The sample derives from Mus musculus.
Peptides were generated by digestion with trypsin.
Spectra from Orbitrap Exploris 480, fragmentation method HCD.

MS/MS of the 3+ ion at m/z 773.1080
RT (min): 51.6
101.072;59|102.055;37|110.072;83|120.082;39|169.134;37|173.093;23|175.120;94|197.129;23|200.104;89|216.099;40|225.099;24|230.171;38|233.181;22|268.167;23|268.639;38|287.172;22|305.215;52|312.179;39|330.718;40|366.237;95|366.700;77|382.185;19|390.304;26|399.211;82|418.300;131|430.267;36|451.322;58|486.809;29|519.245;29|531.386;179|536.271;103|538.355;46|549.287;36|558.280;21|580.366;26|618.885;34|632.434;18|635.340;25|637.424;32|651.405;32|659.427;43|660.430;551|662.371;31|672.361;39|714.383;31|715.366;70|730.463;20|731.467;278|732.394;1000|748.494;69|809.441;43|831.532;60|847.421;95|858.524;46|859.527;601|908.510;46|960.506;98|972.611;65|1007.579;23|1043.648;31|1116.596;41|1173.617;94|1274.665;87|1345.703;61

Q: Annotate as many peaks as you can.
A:
ion	m/z
Imm-Q	101.072
Imm-E	102.055
Imm-H	110.072
int. PV-CO	169.134
int. AT	173.093
y1	175.120
int. PV	197.129
int. AQ	200.104
int. TGG	216.099
int. HS	225.099
y4++	268.639
intact tag	305.215
y2	312.179
y6++	366.700
y3-NH3	382.185
a1	390.304
y3	399.211
b1	418.300
y4-NH3	519.245
b2	531.386
y4	536.271
int. PVHSH	558.280
a3	632.434
y5	635.340
b3	660.430
y6-H2O	714.383
y6-NH3	715.366
b4	731.467
y6	732.394
a5	831.532
y7	847.421
b5	859.527
y8	960.506
b6	972.611
b7	1043.648
y10	1116.596
y11	1173.617
y12	1274.665
y13	1345.703

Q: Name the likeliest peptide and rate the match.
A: (tmtpro)-LLEAQIATGGVIDPVHSHR
P(correct): 0.99

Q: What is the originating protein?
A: Epiplakin (Eppk1, Q8R0W0), residues 727 to 745.